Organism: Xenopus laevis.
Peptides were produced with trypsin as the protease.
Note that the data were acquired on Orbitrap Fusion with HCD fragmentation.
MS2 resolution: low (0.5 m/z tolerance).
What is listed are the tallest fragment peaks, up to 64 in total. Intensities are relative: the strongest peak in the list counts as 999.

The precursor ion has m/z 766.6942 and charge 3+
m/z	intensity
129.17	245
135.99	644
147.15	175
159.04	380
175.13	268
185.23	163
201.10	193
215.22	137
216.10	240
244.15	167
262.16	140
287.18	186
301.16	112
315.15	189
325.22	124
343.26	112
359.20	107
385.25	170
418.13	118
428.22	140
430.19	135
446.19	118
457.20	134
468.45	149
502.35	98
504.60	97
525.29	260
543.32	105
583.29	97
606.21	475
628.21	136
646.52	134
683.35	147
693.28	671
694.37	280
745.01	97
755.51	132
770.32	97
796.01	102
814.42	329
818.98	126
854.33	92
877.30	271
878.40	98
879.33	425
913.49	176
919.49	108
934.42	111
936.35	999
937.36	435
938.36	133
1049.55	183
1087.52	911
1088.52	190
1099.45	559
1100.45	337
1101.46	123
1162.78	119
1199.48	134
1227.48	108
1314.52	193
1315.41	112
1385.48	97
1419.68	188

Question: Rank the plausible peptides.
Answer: LTQSPCALVASQYGWSGNMER (0.99)

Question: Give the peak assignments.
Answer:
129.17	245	?
135.99	644	immonium Y
147.15	175	?
159.04	380	immonium W
175.13	268	y(1)
185.23	163	?
201.10	193	?
215.22	137	b(2)
216.10	240	?
244.15	167	?
262.16	140	?
287.18	186	?
301.16	112	?
315.15	189	a(3)
325.22	124	b(3)-H2O
343.26	112	b(3)
359.20	107	?
385.25	170	?
418.13	118	y(3)-NH3
428.22	140	?
430.19	135	b(4)
446.19	118	?
457.20	134	?
468.45	149	?
502.35	98	?
504.60	97	?
525.29	260	?
543.32	105	?
583.29	97	?
606.21	475	y(5)
628.21	136	?
646.52	134	?
683.35	147	b(7)-H2O
693.28	671	y(6)
694.37	280	y(6) 13C
745.01	97	?
755.51	132	?
770.32	97	?
796.01	102	?
814.42	329	b(8)
818.98	126	?
854.33	92	?
877.30	271	?
878.40	98	?
879.33	425	y(7)
913.49	176	b(9)
919.49	108	?
934.42	111	?
936.35	999	y(8)
937.36	435	y(8) 13C
938.36	133	?
1049.55	183	?
1087.52	911	?
1088.52	190	?
1099.45	559	y(9)
1100.45	337	y(9) 13C
1101.46	123	?
1162.78	119	?
1199.48	134	b(12)
1227.48	108	y(10)
1314.52	193	y(11)
1315.41	112	y(11) 13C
1385.48	97	y(12)
1419.68	188	b(14)

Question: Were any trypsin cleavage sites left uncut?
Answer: No missed cleavages.

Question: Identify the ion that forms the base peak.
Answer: The signal at m/z 936.35 corresponds to y(8), namely the last 8 residues (GWSGNMER), charge 1+.

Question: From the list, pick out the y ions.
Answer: y1, y5, y6, y7, y8, y9, y10, y11 and y12.